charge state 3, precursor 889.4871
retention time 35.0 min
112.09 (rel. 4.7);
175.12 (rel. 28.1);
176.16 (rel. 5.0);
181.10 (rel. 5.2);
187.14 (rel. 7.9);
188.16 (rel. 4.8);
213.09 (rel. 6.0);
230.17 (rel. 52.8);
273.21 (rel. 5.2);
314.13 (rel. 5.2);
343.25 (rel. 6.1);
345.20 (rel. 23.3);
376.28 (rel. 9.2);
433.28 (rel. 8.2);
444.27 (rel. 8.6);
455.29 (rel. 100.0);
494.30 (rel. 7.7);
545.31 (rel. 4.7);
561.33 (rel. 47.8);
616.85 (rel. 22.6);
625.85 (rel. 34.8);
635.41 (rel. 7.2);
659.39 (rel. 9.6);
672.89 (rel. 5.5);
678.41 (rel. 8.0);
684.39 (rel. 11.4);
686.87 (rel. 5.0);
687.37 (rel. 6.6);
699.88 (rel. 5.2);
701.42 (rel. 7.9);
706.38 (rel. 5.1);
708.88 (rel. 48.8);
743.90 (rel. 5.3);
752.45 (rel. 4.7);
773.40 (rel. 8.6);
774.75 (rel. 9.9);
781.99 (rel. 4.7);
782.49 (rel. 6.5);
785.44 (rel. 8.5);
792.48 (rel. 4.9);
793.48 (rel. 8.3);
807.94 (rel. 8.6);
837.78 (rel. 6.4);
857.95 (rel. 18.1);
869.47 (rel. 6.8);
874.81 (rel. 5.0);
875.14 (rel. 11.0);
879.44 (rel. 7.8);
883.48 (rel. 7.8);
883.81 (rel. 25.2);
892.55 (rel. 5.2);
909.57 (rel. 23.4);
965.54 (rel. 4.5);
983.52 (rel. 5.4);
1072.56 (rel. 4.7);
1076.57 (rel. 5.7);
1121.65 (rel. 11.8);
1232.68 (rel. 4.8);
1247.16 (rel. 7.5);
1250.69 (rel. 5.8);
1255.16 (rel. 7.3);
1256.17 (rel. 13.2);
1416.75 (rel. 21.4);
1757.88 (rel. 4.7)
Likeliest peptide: (+229.16)-DVTRPTITTSDEPDTLYK(+229.16)R
ID confidence: probable, 90%
Not ruled out: none
PTMs: a TMT 6/10/11-plex tag on the N-terminus and a TMT 6/10/11-plex tag on K18
Precursor error: +2.5 ppm
Matched intensity: 70%
Bond coverage: 8 of 18
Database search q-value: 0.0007
Protein: Small ribosomal subunit protein uS10m (Mrps10, Q80ZK0)
Position in protein: 16-34
Observed mass: 2665.439 Da
Stretches of unproven order: P5-D11, P13-D14, T15-K18
Peak annotations: 175.12 (y(1)), 909.57 (y(5)), 455.29 (y(5)++), 1121.65 (y(7)), 561.33 (y(7)++), 1250.69 (y(8)), 625.85 (y(8)++), 983.52 (y(15)++), 774.75 (y(18)+++), 345.20 (b(1)), 444.27 (b(2)), 545.31 (b(3)), 701.42 (b(4)), 1416.75 (b(11)), 708.88 (b(11)++), 773.40 (b(12)++), 1757.88 (b(14)), 879.44 (b(14)++), 678.41 (y(3)-NH3), 892.55 (y(5)-NH3), 1232.68 (y(8)-H2O), 616.85 (y(8)-H2O++), 684.39 (b(4)-NH3), 699.88 (b(11)-H2O++), 883.48 (precursor-H2O+++), 883.81 (precursor-NH3+++), 213.09 (internal PD), 314.13 (internal PDT), 112.09 (imm R-NH3), 230.17 (cleaved tag)

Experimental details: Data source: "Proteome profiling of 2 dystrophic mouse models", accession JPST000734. Taxonomy: Mus musculus. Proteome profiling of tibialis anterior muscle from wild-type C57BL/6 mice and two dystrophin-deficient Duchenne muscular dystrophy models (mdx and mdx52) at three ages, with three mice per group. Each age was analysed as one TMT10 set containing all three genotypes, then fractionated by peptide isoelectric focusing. Recorded for this sample: strain: C57BL/6 background; material: tibialis anterior muscle; health: mixed: healthy and Duchenne muscular dystrophy models; time: 16 weeks of age; multiplexed genotypes: wild type, mdx, mdx52 (3 mice each); fraction: IEF fraction 62. Enzyme: trypsin. Spectra were acquired by HCD fragmentation; the instrument was Q Exactive.